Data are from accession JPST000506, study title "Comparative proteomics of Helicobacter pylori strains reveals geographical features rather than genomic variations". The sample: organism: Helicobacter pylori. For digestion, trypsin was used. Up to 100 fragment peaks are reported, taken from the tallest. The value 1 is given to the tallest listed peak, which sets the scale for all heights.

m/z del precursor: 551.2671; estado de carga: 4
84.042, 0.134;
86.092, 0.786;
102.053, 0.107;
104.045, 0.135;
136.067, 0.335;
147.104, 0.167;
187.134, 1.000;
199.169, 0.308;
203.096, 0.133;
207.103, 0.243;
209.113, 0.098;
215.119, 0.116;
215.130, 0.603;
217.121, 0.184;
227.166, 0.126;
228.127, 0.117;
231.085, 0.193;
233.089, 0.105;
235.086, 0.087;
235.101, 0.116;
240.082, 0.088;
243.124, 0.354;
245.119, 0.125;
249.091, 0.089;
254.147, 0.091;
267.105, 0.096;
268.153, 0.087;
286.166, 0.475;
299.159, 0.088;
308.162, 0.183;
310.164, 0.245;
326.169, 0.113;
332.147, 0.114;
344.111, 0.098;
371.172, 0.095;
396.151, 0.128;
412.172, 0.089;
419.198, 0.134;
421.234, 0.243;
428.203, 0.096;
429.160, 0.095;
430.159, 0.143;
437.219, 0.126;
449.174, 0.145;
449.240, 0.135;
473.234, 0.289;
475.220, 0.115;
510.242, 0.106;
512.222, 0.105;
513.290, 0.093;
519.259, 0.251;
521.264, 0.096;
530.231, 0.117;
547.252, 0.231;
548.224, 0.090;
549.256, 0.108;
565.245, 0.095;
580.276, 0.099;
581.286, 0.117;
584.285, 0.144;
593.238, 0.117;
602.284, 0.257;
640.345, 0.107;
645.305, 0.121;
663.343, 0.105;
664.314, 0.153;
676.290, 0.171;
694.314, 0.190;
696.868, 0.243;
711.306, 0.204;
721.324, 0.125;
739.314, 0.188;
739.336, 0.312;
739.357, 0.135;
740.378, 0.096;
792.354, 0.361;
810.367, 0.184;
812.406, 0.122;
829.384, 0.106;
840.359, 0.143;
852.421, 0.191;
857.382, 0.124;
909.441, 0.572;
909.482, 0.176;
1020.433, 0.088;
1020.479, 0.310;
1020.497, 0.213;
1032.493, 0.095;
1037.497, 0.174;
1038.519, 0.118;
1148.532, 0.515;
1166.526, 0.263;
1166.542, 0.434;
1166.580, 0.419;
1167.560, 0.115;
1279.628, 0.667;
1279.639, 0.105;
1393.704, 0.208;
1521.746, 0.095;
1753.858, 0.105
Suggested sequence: TLAYMTELIEQGIHEYYK
Reliability: 50%
Also possible: TLAYMTEIIEQGIHEYYK (50%)
The sequence fits with Ile and with Leu.
Ion assignments for the first candidate:
449.240 b4
473.234 y3
475.220 internal-MTEL
510.242 y8-H2O 2+
519.259 y8 2+
580.276 b5
602.284 y4
696.868 y11 2+
721.324 y5-H2O
739.336 y5
792.354 b7-H2O
810.367 b7
852.421 y6
909.441 y7
1020.479 y8-NH3
1037.497 y8
1148.532 y9-H2O
1166.542 y9
1279.628 y10
1521.746 y12
1753.858 y14